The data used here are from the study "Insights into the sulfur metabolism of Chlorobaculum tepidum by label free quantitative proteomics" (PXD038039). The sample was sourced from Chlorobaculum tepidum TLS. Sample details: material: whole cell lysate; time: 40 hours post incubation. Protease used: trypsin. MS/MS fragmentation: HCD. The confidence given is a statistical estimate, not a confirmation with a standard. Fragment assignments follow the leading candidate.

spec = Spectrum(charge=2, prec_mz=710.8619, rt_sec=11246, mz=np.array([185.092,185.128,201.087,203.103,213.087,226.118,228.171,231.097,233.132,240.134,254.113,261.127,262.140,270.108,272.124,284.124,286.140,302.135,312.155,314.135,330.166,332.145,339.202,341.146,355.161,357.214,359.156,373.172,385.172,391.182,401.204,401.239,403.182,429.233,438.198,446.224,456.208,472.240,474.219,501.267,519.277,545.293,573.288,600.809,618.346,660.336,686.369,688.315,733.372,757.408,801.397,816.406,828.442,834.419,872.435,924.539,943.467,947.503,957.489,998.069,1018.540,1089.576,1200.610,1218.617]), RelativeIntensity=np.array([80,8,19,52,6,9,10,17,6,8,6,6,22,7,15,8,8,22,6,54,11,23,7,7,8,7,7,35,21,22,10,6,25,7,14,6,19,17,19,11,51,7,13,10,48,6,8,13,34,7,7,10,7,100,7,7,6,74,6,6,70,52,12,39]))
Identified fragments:
y2 +DK	262.140
y3 +E	391.182
y4 +K	519.277
y5 +V	618.346
y6 +D	733.372
y7 +T	834.419
y8 +I	947.503
y9 +A	1018.540
y10 +A	1089.576
y10++	545.293
y11 +E	1218.617
y12++ +T	660.336
b2 +TT	203.103
b3 +E	332.145
b4 +A	403.182
b5 +A	474.219
y3-H2O	373.172
y4-H2O	501.267
y7-H2O	816.406
y11-H2O	1200.610
y11-H2O++	600.809
b2-H2O	185.092
b3-H2O	314.135
b4-H2O	385.172
b5-H2O	456.208
a5	446.224
int AI	185.128
int EA	201.087
int TE-H2O	213.087
int VK	228.171
int TE	231.097
int EAA-H2O	254.113
int EAA	272.124
int TEA-H2O	284.124
int TEA	302.135
int ITD-H2O	312.155
int ITD	330.166
int VKE-H2O	339.202
int VKE	357.214
int AITD	401.204
int ITDV	429.233
int DVKE	472.240
Interpretation: TTEAAITDVKEDK 99%
Modifications: none
Formula: C59H101N15O25
Monoisotopic mass: 1419.7093 Da
Share of listed intensity explained: 86%
Bonds covered: 11 of 12
Organism: Chlorobaculum tepidum
Precursor neutral mass: 1419.709 Da
Order taken from the database: D12-K13